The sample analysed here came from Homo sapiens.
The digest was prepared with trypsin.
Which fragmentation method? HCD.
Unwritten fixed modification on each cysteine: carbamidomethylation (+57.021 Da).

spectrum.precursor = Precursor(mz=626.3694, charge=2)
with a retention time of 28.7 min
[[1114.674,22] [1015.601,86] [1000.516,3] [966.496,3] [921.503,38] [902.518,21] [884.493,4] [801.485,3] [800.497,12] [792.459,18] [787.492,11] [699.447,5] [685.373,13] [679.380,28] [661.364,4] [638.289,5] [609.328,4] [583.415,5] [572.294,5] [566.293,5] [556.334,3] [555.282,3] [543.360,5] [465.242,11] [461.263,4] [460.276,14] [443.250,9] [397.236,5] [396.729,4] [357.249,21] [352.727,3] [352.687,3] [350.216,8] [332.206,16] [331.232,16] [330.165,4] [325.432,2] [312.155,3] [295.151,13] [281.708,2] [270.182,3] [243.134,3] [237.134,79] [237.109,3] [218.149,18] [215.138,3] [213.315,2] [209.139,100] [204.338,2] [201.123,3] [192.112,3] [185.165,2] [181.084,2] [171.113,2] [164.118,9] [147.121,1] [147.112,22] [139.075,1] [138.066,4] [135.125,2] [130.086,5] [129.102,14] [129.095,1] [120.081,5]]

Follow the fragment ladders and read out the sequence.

The uncharged mass of the precursor at m/z 626.3694 (2+) is 1250.724 Da.

Here is the y series, read from the C-terminus and starting from water plus a proton (19.018):
y1 147.112: +128.094 = K
y2 218.149: +71.037 = A
y3 331.232: +113.083 = L/I
y4 460.276: +129.044 = possibly E
y(n) 787.492: +327.216 = an unresolved gap
y(n) 902.518: +115.026 = D
y(n) 1015.601: +113.083 = L/I
y(n) 1114.674: +99.073 = V
Step from the final y ion to the whole peptide (MH+): 137.06 = H

b fragments, read from the N-terminus, starting with one proton (1.007):
b2 237.134: +236.127 = tentatively H + V, order unknown
b3 350.216: +113.082 = L/I
b4 465.242: +115.026 = D
b5 566.293: +101.051 = T
b6 679.380: +113.087 = L/I
b7 792.459: +113.079 = L/I
b8 921.503: +129.044 = possibly E
Last b ion to whole peptide (MH+, less water): 312.22 = possibly R + R

Reading, N- to C-terminus: HVLDTLL<gap 129.044>LAK (unresolved stretches are given as masses). L = Leu or Ile.

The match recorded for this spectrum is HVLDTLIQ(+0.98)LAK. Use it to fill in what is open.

Gap 129.044 -> Q(+0.98) (129.043)
The whole peptide comes to 1250.723 Da, against 1250.724 measured.

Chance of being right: 99%
Ion assignments:
m/z 129.102: y1-H2O
m/z 130.086: y1-NH3
m/z 147.112: y1
m/z 201.123: y2-NH3
m/z 209.139: a2
m/z 215.138: TL internal
m/z 218.149: y2
m/z 237.134: b2
m/z 243.134: IQ(+0.98) internal
m/z 312.155: LDT-H2O internal
m/z 330.165: LDT internal
m/z 331.232: y3
m/z 332.206: b3-H2O
m/z 350.216: b3
m/z 396.729: b7^2+
m/z 443.250: y4-NH3
m/z 460.276: y4
m/z 465.242: b4
m/z 556.334: y5-NH3
m/z 566.293: b5
m/z 661.364: b6-H2O
m/z 679.380: b6
m/z 787.492: y7
m/z 792.459: b7
m/z 902.518: y8
m/z 921.503: b8
m/z 1015.601: y9
m/z 1114.674: y10